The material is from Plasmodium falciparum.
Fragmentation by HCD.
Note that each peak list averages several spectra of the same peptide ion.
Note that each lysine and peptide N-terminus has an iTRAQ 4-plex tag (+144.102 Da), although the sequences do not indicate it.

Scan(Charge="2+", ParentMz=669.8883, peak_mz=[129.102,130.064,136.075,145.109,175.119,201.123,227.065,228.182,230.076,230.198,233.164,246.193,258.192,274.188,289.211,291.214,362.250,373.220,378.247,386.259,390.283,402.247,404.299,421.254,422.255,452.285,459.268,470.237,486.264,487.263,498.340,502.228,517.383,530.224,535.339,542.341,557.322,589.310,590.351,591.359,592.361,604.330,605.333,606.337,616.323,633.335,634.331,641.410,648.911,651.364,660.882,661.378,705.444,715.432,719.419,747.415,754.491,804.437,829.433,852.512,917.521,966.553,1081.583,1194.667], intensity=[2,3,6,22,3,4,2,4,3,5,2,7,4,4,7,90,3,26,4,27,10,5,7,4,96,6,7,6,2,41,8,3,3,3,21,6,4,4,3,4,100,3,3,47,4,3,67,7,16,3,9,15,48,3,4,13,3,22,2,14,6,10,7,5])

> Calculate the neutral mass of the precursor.
The value is 1337.762 Da, the product of (m/z − 1.00728) and 2.

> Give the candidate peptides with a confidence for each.
1. IDNFLGIMK - high

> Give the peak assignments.
ion	m/z
y4	592.36
y2	422.26
y1	291.21
b4	634.33
y5	705.44
a4	606.34
b3	487.26
b2	373.22
b6	804.44
cleaved tag	145.11
y3	535.34
p-NH3 2+	661.38
y6	852.51
b5	747.42
y7	966.55
p-H2O 2+	660.88
y8	1081.58
a3	459.27
b7	917.52
b3-NH3	470.24
a1	230.20
b4-H2O	616.32
b1	258.19
a5	719.42
y1-NH3	274.19
int DN	230.08

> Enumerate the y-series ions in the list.
y1, y2, y3, y4, y5, y6, y7 and y8.

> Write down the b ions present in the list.
b1, b2, b3, b4, b5, b6 and b7.

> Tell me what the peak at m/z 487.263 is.
Identity of m/z 487.263: b3 - the first 3 residues (IDN), charge 1+.